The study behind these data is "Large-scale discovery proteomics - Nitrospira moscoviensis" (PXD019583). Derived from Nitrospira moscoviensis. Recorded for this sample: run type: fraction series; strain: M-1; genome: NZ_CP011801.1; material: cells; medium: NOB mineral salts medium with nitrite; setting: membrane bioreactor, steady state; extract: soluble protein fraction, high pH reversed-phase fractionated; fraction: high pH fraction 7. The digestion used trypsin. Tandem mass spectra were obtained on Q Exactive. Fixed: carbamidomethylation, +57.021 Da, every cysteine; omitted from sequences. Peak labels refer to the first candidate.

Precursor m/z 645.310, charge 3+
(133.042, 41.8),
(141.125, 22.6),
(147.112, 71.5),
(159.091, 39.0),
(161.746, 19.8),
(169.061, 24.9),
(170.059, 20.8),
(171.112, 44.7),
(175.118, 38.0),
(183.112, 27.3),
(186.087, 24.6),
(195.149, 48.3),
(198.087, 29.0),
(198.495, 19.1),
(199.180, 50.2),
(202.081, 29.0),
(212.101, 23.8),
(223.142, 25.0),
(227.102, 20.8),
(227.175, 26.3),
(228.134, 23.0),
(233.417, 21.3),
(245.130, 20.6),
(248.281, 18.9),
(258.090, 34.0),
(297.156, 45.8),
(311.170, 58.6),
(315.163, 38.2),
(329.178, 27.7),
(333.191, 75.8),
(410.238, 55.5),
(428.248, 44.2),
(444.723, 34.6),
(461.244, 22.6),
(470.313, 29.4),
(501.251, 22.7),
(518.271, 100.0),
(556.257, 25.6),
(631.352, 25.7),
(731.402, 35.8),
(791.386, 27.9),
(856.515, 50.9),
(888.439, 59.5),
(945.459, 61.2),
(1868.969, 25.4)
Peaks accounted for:
147.112  y1 +K
333.191  y2 +W
461.244  y3 +Q
518.271  y4 +G
631.352  y5 +I
791.386  y6 +C
888.439  y7 +P
444.723  y7++
945.459  y8 +G
171.112  b2 +LG
228.134  b3 +G
329.178  b4 +T
428.248  b5 +V
311.170  b4-H2O
410.238  b5-H2O
186.087  internal GQ
202.081  internal SN
258.090  internal PC
297.156  internal LSN-H2O
315.163  internal LSN
556.257  internal PCIGQ
133.042  immonium C(cam)
159.091  immonium W
Candidates, best first:
1. LGGTVLSNSCGPCIGQWK: high
PTMs: only the fixed ones; Chemical formula: C82H132N24O26S2; Theoretical neutral mass: 1932.9186 Da; Intensity explained: 62%; Bond coverage: 12 of 17; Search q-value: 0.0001; Protein match: Aconitate hydratase A (acnA, A0A0K2G845); Position in protein: 410-427; Observed mass: 1932.908 Da; Residues whose order the peaks leave open: L1-G2, L6-C10